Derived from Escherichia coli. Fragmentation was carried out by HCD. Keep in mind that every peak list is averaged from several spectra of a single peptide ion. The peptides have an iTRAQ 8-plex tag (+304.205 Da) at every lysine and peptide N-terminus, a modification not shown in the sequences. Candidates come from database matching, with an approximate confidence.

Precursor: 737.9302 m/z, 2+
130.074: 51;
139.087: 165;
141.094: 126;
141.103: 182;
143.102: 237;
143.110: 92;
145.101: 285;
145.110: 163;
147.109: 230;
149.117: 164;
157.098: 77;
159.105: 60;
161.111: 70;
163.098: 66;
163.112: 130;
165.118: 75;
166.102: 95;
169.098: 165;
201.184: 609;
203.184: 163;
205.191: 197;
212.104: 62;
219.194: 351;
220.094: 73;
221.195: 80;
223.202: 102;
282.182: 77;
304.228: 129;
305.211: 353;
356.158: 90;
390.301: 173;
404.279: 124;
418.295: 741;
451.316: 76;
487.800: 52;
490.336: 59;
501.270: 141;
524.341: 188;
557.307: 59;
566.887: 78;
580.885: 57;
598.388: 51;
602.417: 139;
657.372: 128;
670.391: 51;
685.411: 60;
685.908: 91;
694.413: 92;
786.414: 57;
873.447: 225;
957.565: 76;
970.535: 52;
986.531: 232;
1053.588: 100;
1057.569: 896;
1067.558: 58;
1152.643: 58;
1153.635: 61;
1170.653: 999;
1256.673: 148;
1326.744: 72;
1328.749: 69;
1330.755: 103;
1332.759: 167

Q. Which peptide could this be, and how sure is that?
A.
  IAISERPALNS - 99%

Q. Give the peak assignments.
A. 1057.569 y10, 418.295 b1, 305.211 tag ion, 986.531 y9, 873.447 y8, 390.301 a1, 501.270 y5, 602.417 b3, 657.372 y6, 685.908 b10++ 13C, 282.182 internal-PAL, 957.565 b6-NH3, 220.094 y2, 685.411 b10++, 786.414 y7, 487.800 b6++

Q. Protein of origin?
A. Small heat shock protein IbpB (ibpB, P0C058), residues 132 to 142.

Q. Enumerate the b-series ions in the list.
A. b1, b3, b6 and b10.

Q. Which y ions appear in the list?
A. y2, y5, y6, y7, y8, y9 and y10.

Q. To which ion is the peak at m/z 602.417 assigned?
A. Assignment for m/z 602.417: b3, i.e. the first 3 residues (IAI), charge 1+.